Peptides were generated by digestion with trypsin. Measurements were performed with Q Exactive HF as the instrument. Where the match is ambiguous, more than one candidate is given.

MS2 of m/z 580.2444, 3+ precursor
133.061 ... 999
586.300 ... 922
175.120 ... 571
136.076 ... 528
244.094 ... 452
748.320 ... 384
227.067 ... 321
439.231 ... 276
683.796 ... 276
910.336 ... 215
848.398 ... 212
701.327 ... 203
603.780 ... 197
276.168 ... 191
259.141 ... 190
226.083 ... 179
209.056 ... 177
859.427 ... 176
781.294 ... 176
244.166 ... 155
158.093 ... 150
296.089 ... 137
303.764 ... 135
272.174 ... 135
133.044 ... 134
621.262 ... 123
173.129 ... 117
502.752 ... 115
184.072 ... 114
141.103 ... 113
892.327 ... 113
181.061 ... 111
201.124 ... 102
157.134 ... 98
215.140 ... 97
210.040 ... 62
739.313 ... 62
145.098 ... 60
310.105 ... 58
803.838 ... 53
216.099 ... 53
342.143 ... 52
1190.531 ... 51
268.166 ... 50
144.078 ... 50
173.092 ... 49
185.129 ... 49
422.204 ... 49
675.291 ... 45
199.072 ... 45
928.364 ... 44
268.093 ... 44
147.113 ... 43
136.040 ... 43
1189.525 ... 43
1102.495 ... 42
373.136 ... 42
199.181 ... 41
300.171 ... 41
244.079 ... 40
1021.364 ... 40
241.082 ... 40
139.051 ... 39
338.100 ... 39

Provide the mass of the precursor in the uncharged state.
The neutral mass is 1737.711 Da, from (m/z − 1.00728) × 3.

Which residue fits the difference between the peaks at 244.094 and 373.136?
Subtraction gives 129.042, which matches the residue mass of glutamate (E) (129.043).

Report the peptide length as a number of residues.
13 residues in total.

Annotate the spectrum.
175.120 [y_1+] | 276.168 [y_2+] | 439.231 [y_3+] | 586.300 [y_4+] | 701.327 [y_5+] | 848.398 [y_6+] | 502.752 [y_7++] | 603.780 [y_9++] | 683.796 [y_10++] | 748.320 [y_11++] | 244.094 [b_2+] | 373.136 [b_3+] | 158.093 [y_1-NH3+] | 259.141 [y_2-NH3+] | 422.204 [y_3-NH3+] | 1102.495 [y_8-NH3+] | 1189.525 [y_9-NH3+] | 675.291 [y_10-NH3++] | 739.313 [y_11-H2O++] | 803.838 [y_12-NH3++] | 226.083 [b_2-H2O+] | 227.067 [b_2-NH3+] | 1021.364 [b_8-NH3+] | 216.099 [a_2+] | 133.044 [imm C(cam)] | 136.076 [imm Y] | 1190.531 [y_9-NH3+ isotope]

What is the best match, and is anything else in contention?
DQEC(+57.02)SDRFDFYTR, 99%

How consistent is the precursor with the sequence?
Since the calculated m/z is 580.2424, the error works out to +3.5 ppm.